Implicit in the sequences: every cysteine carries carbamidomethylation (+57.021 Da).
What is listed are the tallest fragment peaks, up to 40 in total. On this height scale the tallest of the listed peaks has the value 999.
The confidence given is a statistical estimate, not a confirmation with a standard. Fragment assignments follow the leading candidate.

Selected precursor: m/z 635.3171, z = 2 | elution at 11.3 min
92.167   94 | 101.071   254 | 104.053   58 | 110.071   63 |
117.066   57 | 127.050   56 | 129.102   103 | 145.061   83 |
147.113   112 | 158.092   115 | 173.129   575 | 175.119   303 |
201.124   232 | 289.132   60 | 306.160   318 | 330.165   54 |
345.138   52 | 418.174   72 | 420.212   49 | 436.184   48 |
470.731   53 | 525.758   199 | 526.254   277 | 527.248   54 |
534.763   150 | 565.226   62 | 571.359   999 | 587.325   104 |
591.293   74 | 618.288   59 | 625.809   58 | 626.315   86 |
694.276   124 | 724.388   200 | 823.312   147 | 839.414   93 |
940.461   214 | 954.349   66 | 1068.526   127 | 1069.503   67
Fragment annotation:
  101.071 immonium Q
  110.071 immonium H
  158.092 y1-NH3
  173.129 a2
  175.119 y1
  201.124 b2
  420.212 y7 2+
  470.731 y8 2+
  525.758 y9-H2O 2+
  526.254 y9-NH3 2+
  527.248 b5-H2O
  534.763 y9 2+
  587.325 y5
  625.809 prec-H2O 2+
  626.315 prec-NH3 2+
  724.388 y6
  839.414 y7
  940.461 y8
  1068.526 y9
Peptide matches:
1. TVQTDHNAVQR at M+1, 0.60
2. TVQ(deam)TDHNAVQR, 0.30
Source protein: AP-1 complex subunit gamma-1 (Ap1g1, P22892)
Residues: 335-345
Organism: Mus musculus
Precursor neutral mass: 1268.620 Da (M+1 peak)

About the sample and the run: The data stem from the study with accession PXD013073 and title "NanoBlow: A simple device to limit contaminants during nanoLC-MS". Sample organism: Mus musculus. Experimental condition: material: brain tryptic digest; dose: 100 ng peptide injected. The digestion used trypsin. Fragment spectra were generated by HCD and measured on Q Exactive.